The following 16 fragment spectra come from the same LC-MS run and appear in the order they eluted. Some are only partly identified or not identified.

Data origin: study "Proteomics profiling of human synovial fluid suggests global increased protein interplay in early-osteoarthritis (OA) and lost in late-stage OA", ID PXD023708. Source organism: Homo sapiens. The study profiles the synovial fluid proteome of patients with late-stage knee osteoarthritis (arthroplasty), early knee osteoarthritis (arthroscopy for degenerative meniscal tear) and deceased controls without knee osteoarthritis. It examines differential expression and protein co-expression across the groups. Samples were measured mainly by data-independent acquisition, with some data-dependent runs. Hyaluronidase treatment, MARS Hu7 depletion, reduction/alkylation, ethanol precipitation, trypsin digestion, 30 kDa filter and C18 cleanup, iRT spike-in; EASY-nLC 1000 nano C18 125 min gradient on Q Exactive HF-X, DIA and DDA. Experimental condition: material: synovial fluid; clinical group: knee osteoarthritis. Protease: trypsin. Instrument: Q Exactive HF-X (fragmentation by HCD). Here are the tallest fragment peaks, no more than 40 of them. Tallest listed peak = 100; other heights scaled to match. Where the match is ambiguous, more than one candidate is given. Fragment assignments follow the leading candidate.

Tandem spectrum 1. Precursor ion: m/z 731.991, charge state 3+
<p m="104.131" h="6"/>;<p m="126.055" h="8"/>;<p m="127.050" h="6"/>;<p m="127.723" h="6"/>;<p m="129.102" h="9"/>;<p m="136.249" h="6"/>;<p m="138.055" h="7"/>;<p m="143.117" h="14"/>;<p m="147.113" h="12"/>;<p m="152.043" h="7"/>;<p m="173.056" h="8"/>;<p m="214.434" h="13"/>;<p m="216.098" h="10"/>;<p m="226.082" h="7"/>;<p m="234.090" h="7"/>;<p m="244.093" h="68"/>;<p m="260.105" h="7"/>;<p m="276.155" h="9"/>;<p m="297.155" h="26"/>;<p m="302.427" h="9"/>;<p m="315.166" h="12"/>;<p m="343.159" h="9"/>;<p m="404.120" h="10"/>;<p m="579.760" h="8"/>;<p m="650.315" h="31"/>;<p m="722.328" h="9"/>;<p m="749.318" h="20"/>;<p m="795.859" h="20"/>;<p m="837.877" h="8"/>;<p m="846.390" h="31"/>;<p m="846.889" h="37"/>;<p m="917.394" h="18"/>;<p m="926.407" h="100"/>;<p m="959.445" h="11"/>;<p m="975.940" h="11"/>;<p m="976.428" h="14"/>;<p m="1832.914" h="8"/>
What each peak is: y(1) at 147.113, y(2) at 276.155, y(6) at 749.318, y(8) at 959.445, y(13)++ at 795.859, y(14)++ at 846.390, y(15)++ at 926.407, y(16)++ at 975.940, b(2) at 173.056, b(3) at 244.093, b(4) at 343.159, y(1)-H2O at 129.102, y(10)-H2O++ at 650.315, y(12)-H2O++ at 722.328, y(14)-NH3++ at 837.877, y(15)-H2O++ at 917.394, b(3)-H2O at 226.082, a(3) at 216.098, a(4) at 315.166, internal VC[Carbamidomethyl] at 260.105, y(14)++ 13C at 846.889
Best candidate: GDAVC[Carbamidomethyl]TESGW[Oxidation]RPLPSC[Carbamidomethyl]EEK
Confidence in the match: 0.65

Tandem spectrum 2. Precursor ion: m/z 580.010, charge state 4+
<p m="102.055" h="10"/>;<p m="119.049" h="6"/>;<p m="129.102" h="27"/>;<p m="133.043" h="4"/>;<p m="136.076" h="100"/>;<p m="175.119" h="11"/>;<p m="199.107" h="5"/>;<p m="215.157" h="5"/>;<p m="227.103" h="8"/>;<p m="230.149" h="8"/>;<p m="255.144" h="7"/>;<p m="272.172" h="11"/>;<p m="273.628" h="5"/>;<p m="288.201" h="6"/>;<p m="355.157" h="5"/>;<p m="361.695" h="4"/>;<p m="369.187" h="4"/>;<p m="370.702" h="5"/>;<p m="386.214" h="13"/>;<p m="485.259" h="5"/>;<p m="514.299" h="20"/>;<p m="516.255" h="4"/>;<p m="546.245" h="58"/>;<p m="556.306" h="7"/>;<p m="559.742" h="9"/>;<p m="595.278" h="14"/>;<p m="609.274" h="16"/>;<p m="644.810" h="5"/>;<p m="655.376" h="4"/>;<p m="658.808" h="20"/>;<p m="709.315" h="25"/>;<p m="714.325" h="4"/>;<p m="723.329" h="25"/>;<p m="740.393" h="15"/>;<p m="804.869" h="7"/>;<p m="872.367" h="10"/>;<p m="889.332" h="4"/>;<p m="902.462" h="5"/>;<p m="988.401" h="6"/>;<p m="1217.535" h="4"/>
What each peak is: y(1) at 175.119, y(2) at 272.172, y(3) at 386.214, y(4) at 546.245, y(4)++ at 273.628, y(5) at 709.315, y(5)++ at 355.157, y(6) at 872.367, b(2) at 230.149, b(9)++ at 559.742, b(10) at 1217.535, b(10)++ at 609.274, b(11)++ at 658.808, b(12)++ at 723.329, b(13)++ at 804.869, y(2)-NH3 at 255.144, y(3)-NH3 at 369.187, b(12)-H2O++ at 714.325, Imm-E at 102.055, Imm-C(cam) at 133.043, Imm-Y at 136.076
Best candidate: TKEEYGH[Carbamidomethyl]SEVVEYYC[Carbamidomethyl]NPR
Confidence in the match: 0.45
Close rivals: TKEEYGHSE[Carbamidomethyl]VVEYYC[Carbamidomethyl]NPR, probability 0.05; TKEE[Carbamidomethyl]YGHSEVVEYYC[Carbamidomethyl]NPR, probability 0.05; TKE[Carbamidomethyl]EYGHSEVVEYYC[Carbamidomethyl]NPR, probability 0.05
These differ only in where the modification sits.

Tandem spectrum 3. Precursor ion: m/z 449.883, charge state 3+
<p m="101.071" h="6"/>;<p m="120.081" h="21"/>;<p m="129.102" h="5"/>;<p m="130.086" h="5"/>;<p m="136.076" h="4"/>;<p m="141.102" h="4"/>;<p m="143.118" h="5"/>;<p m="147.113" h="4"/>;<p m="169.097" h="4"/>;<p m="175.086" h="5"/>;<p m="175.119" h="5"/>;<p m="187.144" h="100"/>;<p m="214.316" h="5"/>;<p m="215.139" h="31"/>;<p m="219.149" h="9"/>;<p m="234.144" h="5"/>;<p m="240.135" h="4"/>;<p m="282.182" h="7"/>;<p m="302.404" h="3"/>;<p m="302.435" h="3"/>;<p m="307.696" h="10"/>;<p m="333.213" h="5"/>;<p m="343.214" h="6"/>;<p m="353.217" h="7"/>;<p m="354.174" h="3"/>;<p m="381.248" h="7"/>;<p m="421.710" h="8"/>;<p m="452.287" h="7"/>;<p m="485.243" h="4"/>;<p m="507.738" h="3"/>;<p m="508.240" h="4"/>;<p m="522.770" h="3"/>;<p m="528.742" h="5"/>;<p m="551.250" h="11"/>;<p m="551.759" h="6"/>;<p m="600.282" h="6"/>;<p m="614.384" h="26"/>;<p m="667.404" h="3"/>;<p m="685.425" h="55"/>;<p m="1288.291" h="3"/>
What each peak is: y(1) at 175.119, y(3) at 485.243, y(4) at 600.282, y(6)++ at 421.710, y(8)++ at 507.738, y(9)++ at 551.250, a(2) at 219.149, Imm-F at 120.081, Imm-Y at 136.076, y(8)++ 13C at 508.240
Best candidate: VFSGDGK[Carbamidomethyl]DFYR
Confidence in the match: 0.70

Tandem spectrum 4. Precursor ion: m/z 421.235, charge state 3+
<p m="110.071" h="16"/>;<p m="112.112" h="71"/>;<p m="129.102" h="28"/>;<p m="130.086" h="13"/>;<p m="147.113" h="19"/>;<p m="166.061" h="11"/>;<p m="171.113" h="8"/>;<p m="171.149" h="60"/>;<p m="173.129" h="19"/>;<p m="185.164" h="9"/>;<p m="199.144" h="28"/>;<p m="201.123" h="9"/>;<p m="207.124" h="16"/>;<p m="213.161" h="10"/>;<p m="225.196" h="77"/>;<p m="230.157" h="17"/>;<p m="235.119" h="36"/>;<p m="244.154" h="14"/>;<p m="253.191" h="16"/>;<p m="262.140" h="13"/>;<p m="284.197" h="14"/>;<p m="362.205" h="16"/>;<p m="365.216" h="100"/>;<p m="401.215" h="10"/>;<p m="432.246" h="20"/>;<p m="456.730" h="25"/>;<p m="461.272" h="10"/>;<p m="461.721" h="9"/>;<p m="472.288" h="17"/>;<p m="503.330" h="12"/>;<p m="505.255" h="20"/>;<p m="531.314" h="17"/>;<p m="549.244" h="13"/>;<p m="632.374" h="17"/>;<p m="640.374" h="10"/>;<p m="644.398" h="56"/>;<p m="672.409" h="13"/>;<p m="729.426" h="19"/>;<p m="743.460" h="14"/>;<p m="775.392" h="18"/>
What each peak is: y(1) at 147.113, y(3) at 362.205, y(4) at 461.272, y(7) at 775.392, y(8)++ at 456.730, y(9)++ at 505.255, b(2) at 253.191, b(4)++ at 244.154, b(7)++ at 401.215, y(1)-H2O at 129.102, y(1)-NH3 at 130.086, a(1) at 112.112, a(2) at 225.196, internal PHANE at 549.244, Imm-H at 110.071
Best candidate: [Delta:H(2)C(2)]-LLPHANEVSQK
Confidence in the match: 0.70

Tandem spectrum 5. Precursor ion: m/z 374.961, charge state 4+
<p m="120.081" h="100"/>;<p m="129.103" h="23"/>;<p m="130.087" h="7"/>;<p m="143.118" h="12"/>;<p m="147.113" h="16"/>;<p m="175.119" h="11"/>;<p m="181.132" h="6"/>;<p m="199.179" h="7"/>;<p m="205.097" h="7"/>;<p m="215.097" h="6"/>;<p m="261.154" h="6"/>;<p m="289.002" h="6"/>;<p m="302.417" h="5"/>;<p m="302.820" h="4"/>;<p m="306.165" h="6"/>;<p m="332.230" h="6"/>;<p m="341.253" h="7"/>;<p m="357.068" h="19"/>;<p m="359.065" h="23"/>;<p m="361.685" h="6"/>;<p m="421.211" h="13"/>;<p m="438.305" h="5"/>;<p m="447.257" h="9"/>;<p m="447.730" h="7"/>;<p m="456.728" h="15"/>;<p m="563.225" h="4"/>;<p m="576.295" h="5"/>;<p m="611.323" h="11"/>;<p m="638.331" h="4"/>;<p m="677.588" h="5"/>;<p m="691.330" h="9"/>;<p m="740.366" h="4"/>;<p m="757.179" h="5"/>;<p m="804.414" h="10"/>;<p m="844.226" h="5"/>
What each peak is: y(1) at 175.119, y(4) at 611.323, y(4)++ at 306.165, y(5) at 740.366, y(6)++ at 421.211, y(7)++ at 456.728, b(3) at 341.253, b(4) at 438.305, y(5)-H2O++ at 361.685, Imm-F at 120.081
Best candidate: KLVPFATELH[Carbamidomethyl]ER
Confidence in the match: 0.65
Close rivals: KLVPFATELHE[Carbamidomethyl]R, probability 0.10
These differ only in where the modification sits.

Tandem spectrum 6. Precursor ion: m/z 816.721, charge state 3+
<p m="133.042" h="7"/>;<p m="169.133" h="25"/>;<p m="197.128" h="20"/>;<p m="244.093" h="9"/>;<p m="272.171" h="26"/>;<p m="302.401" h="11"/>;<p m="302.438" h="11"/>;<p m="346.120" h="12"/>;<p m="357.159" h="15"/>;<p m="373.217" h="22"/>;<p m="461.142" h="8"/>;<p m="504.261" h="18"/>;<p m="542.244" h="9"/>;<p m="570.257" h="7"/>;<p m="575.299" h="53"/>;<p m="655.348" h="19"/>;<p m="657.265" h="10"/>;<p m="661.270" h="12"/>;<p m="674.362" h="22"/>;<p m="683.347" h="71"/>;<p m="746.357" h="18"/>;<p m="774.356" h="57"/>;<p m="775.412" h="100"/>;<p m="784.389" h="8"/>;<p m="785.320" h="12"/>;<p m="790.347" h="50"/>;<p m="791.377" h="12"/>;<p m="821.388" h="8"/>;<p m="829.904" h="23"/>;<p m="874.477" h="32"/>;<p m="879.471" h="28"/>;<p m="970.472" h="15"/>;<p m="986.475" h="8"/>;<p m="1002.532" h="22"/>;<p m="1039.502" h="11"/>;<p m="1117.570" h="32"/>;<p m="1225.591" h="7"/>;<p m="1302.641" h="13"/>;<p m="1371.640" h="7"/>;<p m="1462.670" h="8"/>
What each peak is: y(2) at 272.171, y(3) at 373.217, y(4) at 504.261, y(5) at 575.299, y(6) at 674.362, y(7) at 775.412, y(8) at 874.477, y(9) at 1002.532, y(10) at 1117.570, y(12) at 1302.641, y(13) at 1462.670, b(5) at 661.270, b(6) at 774.356, b(8) at 986.475, a(6) at 746.357, internal QD at 244.093, internal C[Carbamidomethyl]GQD at 461.142, Imm-C(cam) at 133.042
Best candidate: RQEC[Carbamidomethyl]SIP[Oxidation]VC[Carbamidomethyl]GQDQVTVAMTPR
Confidence in the match: 0.65

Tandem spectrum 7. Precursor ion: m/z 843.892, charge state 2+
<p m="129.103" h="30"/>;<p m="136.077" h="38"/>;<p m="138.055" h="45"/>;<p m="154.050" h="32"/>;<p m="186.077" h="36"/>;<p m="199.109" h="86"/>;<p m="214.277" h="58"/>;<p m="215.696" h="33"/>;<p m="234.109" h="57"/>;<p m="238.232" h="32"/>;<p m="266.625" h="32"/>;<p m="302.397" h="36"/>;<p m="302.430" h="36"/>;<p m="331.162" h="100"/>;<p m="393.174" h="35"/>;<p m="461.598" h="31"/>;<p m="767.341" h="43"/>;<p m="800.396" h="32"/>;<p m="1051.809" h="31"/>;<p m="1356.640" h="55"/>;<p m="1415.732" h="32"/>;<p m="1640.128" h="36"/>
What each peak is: y(2) at 234.109, y(3) at 331.162, b(6) at 767.341, b(11) at 1356.640, Imm-Y at 136.077
Best candidate: HQPQEFPTYVEPTN
Confidence in the match: 0.60

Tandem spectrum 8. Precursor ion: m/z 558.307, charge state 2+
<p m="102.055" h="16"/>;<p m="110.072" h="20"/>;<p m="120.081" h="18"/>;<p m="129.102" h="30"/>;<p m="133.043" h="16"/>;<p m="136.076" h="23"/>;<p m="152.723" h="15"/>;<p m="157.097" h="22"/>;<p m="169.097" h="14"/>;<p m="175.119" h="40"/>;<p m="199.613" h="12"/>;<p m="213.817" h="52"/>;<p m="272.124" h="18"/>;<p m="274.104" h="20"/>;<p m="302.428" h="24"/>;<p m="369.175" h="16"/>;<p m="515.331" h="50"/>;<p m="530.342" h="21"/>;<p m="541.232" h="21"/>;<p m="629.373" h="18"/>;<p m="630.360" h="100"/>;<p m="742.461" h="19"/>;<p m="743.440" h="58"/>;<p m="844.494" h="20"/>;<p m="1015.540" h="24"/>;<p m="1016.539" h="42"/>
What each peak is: y(1) at 175.119, y(4) at 515.331, y(5) at 630.360, y(6) at 743.440, y(7) at 844.494, y(9) at 1016.539, b(2) at 157.097, b(3) at 272.124, a(2) at 129.102, internal GDT at 274.104
Best candidate: VGDTLN[Deamidated]LNLR
Confidence in the match: 0.98
Share of listed intensity explained: 55%

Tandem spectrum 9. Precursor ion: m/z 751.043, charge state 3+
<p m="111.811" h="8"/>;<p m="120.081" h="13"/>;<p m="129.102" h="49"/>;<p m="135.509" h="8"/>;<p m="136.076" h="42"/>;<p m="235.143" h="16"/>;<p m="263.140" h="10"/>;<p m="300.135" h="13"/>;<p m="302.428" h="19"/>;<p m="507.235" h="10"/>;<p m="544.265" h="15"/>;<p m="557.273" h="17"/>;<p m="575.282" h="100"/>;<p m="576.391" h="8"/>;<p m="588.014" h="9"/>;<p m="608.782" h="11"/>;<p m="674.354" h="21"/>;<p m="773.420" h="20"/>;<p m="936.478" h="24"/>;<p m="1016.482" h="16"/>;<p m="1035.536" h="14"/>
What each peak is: y(4) at 575.282, y(5) at 674.354, y(6) at 773.420, y(7) at 936.478, y(8) at 1035.536, b(9) at 1016.482, b(10)++ at 544.265, b(11)++ at 608.782, y(1)-H2O at 129.102, y(4)-H2O at 557.273, internal VY-CO at 235.143, internal VY at 263.140, internal PW[Oxidation] at 300.135, Imm-Y at 136.076
Best candidate: KLGQSLDC[Carbamidomethyl]NAEVYVVPW[Oxidation]EK
Confidence in the match: 0.35
Close rivals: KLGQSLDC[Carbamidomethyl]NAEVYVVP[Oxidation]WEK, probability 0.05
These differ only in where the modification sits.

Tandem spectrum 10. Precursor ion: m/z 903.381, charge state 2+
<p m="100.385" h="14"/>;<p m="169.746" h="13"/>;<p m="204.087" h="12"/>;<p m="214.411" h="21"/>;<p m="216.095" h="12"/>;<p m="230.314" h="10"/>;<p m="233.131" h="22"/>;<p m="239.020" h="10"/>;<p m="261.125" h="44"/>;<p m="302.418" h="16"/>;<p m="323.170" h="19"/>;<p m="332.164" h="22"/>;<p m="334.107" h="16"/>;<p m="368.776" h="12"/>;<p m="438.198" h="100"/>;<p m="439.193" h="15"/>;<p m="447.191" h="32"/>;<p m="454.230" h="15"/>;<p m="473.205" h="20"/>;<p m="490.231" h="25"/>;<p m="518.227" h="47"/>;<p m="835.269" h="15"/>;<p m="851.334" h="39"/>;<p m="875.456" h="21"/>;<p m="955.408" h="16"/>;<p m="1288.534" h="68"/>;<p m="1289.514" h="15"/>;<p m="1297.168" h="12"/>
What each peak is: y(8) at 851.334, y(12) at 1288.534, b(2) at 261.125, b(3) at 332.164, b(4) at 447.191, b(5) at 518.227, b(9) at 955.408, b(5)-CH4SO at 454.230, a(2) at 233.131, a(5) at 490.231, internal PPQ at 323.170, internal PPQD at 438.198
Best candidate: M[Oxidation]LADAPPQDPSC[Carbamidomethyl]C[Carbamidomethyl]SGAL
Confidence in the match: 0.85
Share of listed intensity explained: 66%
Protein: Inter-alpha-trypsin inhibitor heavy chain H2 (ITIH2, P19823)
Position in protein: 639-655
Protein's organism: Homo sapiens

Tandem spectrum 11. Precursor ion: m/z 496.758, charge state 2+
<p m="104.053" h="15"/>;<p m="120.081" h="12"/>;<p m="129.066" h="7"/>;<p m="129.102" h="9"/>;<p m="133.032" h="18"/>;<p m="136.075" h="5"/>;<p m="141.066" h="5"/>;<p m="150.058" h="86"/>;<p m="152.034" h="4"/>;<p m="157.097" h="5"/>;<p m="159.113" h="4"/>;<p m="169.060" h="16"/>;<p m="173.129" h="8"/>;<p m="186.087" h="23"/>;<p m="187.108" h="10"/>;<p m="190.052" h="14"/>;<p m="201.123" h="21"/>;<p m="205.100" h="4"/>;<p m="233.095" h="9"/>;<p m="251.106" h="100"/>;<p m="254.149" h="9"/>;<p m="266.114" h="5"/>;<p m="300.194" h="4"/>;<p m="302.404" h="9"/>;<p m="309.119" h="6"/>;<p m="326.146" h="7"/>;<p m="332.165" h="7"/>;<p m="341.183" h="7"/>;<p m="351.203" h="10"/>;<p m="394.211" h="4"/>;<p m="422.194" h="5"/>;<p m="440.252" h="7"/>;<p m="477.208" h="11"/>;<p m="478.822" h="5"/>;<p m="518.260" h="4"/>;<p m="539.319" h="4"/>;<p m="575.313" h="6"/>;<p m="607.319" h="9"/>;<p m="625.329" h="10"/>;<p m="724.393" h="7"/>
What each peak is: y(1) at 150.058, y(2) at 251.106, b(2) at 186.087, y(2)-H2O at 233.095, y(3)-H2O at 332.165, y(5)-H2O at 518.260, b(2)-NH3 at 169.060, b(4)-H2O at 326.146, b(7)-H2O at 625.329, b(8)-H2O at 724.393, internal SV-CO at 159.113, internal LS-CO at 173.129, internal SV at 187.108, internal LS at 201.123, internal LSV at 300.194, Imm-M at 104.053
Best candidate: GQGTLSVVTM
Confidence in the match: 0.70

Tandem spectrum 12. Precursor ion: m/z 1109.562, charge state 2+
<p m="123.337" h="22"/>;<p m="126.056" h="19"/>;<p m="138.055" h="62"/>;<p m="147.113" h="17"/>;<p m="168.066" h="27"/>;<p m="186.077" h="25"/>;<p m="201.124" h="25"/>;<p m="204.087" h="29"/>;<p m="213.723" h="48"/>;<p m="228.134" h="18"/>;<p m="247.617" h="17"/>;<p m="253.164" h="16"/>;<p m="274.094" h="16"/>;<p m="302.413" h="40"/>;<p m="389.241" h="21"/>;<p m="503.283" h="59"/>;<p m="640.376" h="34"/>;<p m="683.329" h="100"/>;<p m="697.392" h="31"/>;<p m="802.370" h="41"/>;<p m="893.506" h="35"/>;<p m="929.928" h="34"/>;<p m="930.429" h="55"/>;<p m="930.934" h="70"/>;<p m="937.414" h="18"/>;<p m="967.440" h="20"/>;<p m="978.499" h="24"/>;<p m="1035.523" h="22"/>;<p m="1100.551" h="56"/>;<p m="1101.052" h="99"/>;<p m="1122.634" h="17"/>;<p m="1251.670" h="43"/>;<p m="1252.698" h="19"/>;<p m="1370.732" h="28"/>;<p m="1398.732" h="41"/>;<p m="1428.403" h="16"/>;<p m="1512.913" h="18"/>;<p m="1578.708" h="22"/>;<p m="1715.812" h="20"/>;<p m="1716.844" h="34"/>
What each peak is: y(1) at 147.113, y(3) at 389.241, y(4) at 503.283, y(7) at 967.440, b(5) at 640.376, b(6) at 697.392, b(8) at 893.506, b(10) at 1122.634, b(11) at 1251.670, b(12) at 1398.732, b(14) at 1715.812, y(6)-H2O at 802.370, b(2)-NH3 at 253.164, a(12) at 1370.732, prec-H2O++ at 1100.551, prec-NH3++ at 1101.052, internal VT at 201.124, internal NL at 228.134
Best candidate: LREQLGPVTQEFW[Oxidation]DNLEK
Confidence in the match: 0.75

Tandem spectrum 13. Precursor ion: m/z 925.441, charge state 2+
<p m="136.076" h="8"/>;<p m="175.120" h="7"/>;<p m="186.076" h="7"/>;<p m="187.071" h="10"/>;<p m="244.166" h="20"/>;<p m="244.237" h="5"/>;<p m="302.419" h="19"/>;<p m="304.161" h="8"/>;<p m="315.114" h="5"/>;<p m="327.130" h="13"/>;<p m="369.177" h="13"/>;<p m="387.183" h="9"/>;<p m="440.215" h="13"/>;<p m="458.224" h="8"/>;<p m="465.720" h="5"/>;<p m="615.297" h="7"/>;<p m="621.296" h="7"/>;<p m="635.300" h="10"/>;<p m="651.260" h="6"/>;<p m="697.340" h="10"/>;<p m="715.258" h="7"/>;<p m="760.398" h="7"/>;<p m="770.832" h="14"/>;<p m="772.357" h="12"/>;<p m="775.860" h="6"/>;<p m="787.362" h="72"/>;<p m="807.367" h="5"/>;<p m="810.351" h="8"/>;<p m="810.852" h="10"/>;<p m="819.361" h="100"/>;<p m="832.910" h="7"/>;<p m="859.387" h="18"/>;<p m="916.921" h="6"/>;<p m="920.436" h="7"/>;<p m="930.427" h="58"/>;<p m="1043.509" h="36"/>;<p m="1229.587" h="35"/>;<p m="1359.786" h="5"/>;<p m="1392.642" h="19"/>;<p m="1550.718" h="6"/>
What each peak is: y(1) at 175.120, y(2) at 304.161, y(5) at 635.300, y(6) at 772.357, y(7) at 859.387, y(8) at 930.427, y(8)++ at 465.720, y(9) at 1043.509, y(10) at 1229.587, y(10)++ at 615.297, y(11) at 1392.642, y(13) at 1550.718, y(13)++ at 775.860, b(2) at 187.071, b(4) at 387.183, b(5) at 458.224, b(6) at 621.296, b(7) at 807.367, b(4)-H2O at 369.177, b(5)-H2O at 440.215, prec-NH3++ at 916.921, Imm-Y at 136.076
Best candidate: DALSAYWIASHTTEER
Confidence in the match: 0.99
Share of listed intensity explained: 49%

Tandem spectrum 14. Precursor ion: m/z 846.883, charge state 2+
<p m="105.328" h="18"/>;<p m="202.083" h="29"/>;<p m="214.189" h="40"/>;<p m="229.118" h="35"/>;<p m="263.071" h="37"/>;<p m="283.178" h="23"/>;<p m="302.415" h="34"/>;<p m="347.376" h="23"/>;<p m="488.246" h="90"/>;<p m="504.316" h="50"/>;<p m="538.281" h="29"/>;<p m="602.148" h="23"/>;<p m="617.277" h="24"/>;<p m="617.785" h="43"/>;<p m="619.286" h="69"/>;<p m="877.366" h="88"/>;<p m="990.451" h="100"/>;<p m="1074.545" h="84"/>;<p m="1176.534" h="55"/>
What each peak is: y(4) at 488.246, y(5) at 619.286, y(7) at 877.366, y(8) at 990.451, y(9) at 1176.534, b(2) at 229.118, internal SN at 202.083
Best candidate: LDSNSWIEEMPSER
Confidence in the match: 0.90
Share of listed intensity explained: 52%

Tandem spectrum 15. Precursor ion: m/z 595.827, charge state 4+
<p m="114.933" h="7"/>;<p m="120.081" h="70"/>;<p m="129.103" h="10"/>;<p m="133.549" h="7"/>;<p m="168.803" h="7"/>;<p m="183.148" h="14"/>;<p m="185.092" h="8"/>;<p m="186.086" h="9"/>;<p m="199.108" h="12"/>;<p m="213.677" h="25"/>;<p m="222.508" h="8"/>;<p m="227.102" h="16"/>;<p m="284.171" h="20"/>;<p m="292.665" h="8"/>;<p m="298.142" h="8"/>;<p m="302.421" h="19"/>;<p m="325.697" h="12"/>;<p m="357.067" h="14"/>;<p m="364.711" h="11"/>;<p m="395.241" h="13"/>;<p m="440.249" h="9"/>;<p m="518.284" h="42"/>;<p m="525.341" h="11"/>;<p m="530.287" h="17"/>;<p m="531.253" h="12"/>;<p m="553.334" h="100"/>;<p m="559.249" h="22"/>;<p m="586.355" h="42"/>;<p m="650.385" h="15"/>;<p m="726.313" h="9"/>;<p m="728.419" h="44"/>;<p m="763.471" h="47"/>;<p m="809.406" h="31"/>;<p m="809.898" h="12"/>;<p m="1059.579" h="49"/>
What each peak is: none
Best candidate: unassigned

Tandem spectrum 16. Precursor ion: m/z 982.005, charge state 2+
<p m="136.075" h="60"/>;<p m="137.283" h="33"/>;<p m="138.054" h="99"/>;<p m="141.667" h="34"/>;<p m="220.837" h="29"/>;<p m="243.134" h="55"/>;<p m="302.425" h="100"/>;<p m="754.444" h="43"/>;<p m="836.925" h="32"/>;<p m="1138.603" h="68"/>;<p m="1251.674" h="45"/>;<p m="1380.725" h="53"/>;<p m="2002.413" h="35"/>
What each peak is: b(2) at 243.134, b(6) at 754.444, b(10) at 1138.603, b(11) at 1251.674, b(12) at 1380.725, Imm-Y at 136.075
Best candidate: LELELRPTGEIEQYSVS
Confidence in the match: 0.90
Share of listed intensity explained: 47%
Protein: Apolipoprotein B-100 (APOB, P04114)
Position in protein: 1001-1017
Protein's organism: Homo sapiens